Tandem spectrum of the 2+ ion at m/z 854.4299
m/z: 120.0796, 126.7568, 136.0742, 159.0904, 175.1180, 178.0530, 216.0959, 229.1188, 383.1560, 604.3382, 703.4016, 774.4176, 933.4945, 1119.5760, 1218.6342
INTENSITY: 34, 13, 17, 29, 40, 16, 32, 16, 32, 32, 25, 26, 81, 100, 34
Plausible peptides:
- ETSTAVWTEVSATVAR [probable]
Theoretical neutral mass: 1706.8475 Da; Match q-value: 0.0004; Neutral mass: 1706.845 Da; Residues the ladder does not order: E1-A5, T8-E9, S11-A15
Interpreted peaks:
  175.1180 y1
  604.3382 y6
  703.4016 y7
  933.4945 y9
  1119.5760 y10
  1218.6342 y11
  229.1188 int. EV
  159.0904 imm(W)

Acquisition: The study's record names Homo sapiens and Mus musculus. Conditions of this sample: material: iPSC-derived cardiomyocytes; time: day 115 of differentiation; extract: mitochondria-enriched protein extract. Digestion of the proteins employed trypsin. Analysis was carried out on Q Exactive.